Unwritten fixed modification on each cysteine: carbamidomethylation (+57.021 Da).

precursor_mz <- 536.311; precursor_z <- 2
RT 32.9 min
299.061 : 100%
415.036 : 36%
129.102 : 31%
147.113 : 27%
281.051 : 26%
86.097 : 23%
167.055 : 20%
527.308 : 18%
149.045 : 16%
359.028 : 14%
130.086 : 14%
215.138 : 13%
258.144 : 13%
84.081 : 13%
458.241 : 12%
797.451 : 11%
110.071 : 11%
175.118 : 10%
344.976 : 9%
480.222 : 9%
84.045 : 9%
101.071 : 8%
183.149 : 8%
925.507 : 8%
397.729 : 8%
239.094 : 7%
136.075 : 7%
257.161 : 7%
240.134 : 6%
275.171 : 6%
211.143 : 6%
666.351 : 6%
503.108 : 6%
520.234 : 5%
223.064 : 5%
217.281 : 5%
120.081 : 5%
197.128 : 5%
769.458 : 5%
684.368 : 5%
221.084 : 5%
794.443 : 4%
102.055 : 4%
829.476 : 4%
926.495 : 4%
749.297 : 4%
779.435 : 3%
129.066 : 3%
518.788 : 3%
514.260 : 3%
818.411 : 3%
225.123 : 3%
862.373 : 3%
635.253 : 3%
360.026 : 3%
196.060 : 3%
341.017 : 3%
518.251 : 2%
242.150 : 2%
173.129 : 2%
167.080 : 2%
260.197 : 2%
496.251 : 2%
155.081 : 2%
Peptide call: EIDRLGIQK (99%)
Modifications: none
Bonds covered: 4 of 8
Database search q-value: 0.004
Protein match: Arginase-2, mitochondrial (Arg2, O08691)
Position in protein: 221-229
Taxon: Mus musculus
Order taken from the database: E1-R4, L5-G6
Fragment ions:
m/z 84.045: imm. E-H2O
m/z 84.081: imm. K-NH3
m/z 86.097: imm. L/I
m/z 101.071: imm. Q
m/z 102.055: a1
m/z 129.102: y1-H2O
m/z 130.086: y1-NH3
m/z 147.113: y1
m/z 215.138: a2
m/z 225.123: b2-H2O
m/z 257.161: y2-H2O
m/z 258.144: y2-NH3
m/z 275.171: y2
m/z 496.251: b4-H2O
m/z 514.260: b4
m/z 527.308: p-H2O++
m/z 666.351: b6-H2O
m/z 684.368: b6
m/z 769.458: a7
m/z 779.435: b7-H2O
m/z 797.451: b7
m/z 925.507: b8

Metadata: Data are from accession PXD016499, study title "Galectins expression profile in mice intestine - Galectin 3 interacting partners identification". The sample derives from Mus musculus. The sample: strain: C57BL/6; material: jejunum enterocytes. Digestion: trypsin. Which fragmentation method? HCD.